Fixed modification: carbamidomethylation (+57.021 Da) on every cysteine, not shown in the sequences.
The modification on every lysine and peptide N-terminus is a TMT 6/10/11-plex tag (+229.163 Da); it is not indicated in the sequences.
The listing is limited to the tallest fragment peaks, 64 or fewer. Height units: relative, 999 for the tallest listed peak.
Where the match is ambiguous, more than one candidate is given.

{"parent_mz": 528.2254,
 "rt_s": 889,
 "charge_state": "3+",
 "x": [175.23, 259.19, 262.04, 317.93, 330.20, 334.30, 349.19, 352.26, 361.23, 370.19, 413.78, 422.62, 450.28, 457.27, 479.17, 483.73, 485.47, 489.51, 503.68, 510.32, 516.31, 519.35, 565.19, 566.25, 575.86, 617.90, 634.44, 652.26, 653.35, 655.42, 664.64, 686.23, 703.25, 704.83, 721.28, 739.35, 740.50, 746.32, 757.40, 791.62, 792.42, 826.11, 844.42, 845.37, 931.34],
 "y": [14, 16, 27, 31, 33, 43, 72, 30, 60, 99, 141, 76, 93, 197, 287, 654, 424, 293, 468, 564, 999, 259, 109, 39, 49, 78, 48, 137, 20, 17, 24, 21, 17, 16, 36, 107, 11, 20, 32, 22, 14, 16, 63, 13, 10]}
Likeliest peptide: LCS[Phospho]SSSSDTSSR, 80%; else LCSS[Phospho]SSSDTSSR, 15%
Protein: Zinc finger C3HC-type protein 1 (ZC3HC1, Q86WB0) | Location: 405-416 | Species: Homo sapiens
Annotation for the first candidate: 262.04 (y(2)), 349.19 (y(3)), 450.28 (y(4)), 565.19 (y(5)), 739.35 (y(7)), 370.19 (y(7)++), 413.78 (y(8)++), 757.40 (b(4)), 844.42 (b(5)), 931.34 (b(6)), 617.90 (b(9)++), 361.23 (y(7)-H2O++), 457.27 (y(9)++ or b(6)-H2O++), 566.25 (y(5) 13C), 740.50 (y(7) 13C), 845.37 (b(5) 13C)

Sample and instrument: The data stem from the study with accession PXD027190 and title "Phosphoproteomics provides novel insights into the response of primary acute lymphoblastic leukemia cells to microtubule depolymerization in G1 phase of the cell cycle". Sampled organism(s): Homo sapiens. Recorded for this sample: strain: ALL-5 primary acute lymphoblastic leukemia cells; material: cells (G1 phase, elutriated); health: acute lymphoblastic leukemia; medium: Iscove's Modified Dulbecco's Medium with supplements; extract: phosphopeptide enriched (TiO2 and Fe-NTA). enzyme=trypsin. Acquired on Orbitrap Fusion Lumos. The fragment scans are low resolution (about ±0.5 m/z).